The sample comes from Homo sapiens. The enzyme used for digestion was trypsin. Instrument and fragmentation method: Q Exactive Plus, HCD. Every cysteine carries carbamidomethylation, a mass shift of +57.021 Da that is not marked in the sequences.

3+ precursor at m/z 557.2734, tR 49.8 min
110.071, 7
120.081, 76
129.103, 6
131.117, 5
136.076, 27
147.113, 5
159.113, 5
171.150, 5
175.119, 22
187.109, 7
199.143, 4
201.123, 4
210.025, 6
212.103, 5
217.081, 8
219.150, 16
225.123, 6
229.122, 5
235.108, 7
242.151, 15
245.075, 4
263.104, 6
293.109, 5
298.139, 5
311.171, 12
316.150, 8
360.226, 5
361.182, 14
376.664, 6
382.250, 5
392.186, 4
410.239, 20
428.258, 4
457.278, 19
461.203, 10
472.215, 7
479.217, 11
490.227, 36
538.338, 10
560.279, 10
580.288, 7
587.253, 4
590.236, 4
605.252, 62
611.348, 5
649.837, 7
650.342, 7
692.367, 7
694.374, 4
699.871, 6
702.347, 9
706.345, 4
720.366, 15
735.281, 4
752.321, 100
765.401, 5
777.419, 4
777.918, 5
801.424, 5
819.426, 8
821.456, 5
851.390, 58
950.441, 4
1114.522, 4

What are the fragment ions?
175.12 (y1 +R), 361.18 (y3 +AD), 490.23 (y4 +E), 605.25 (y5 +D), 752.32 (y6 +F), 376.66 (y6(2+)), 851.39 (y7 +V), 242.15 (b2 +LQ), 428.26 (b4 +SV), 720.37 (b6 +EY), 819.43 (b7 +V), 472.22 (y4-H2O), 225.12 (b2-NH3), 311.17 (b3-H2O), 410.24 (b4-H2O), 702.35 (b6-H2O), 801.42 (b7-H2O), 692.37 (a6), 159.11 (internal SV-CO), 171.15 (internal VV-CO), 187.11 (internal SV), 199.14 (internal VV), 217.08 (internal DE-CO), 235.11 (internal FD-CO), 245.08 (internal DE), 263.10 (internal FD), 298.14 (internal SVE-H2O), 316.15 (internal SVE), 479.22 (internal SVEY), 120.08 (F immonium), 136.08 (Y immonium)

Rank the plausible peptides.
LQSVEYVVFDEADR [99%]